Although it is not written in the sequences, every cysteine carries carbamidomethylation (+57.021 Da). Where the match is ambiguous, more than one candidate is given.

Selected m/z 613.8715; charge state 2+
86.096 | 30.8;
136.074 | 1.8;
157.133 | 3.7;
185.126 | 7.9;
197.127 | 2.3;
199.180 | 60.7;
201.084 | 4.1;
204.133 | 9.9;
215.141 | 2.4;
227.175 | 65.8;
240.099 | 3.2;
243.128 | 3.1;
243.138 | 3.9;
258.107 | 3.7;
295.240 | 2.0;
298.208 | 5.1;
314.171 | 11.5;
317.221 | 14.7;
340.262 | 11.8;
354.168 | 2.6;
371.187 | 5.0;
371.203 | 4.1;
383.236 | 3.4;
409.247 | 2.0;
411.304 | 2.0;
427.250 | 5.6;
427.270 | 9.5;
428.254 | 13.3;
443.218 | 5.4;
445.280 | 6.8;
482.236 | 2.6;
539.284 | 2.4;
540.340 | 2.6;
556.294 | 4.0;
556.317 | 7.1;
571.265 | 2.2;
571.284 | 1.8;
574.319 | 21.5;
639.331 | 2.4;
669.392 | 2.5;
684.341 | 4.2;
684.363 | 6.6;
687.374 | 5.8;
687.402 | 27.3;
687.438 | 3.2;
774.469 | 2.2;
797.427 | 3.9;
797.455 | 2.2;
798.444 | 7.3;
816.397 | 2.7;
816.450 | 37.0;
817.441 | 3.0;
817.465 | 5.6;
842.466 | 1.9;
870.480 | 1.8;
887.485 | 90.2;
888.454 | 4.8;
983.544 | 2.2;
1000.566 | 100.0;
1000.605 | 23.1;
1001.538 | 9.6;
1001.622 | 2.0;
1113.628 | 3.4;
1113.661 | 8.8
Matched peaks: 86.096 -> imm(L/I) | 157.133 -> a(2) | 185.126 -> b(2) | 298.208 -> b(3) | 411.304 -> b(4) | 540.340 -> b(5) | 669.392 -> b(6) | 687.402 -> y(5) | 798.444 -> y(6)-H2O | 816.450 -> y(6) | 1113.661 -> y(9)
Candidate peptides:
1. IALLEEARRR (99%)
PTMs: none | Precursor error: +2.4 ppm | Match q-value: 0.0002 | Source protein: Ezrin (EZR, P15311) | Residues: 428-437 | Species: Homo sapiens | Precursor neutral mass: 1225.728 Da | Order not shown by the fragments: A7-R10

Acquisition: Origin (species): Homo sapiens. The digesting enzyme was trypsin. Spectra from TripleTOF 5600.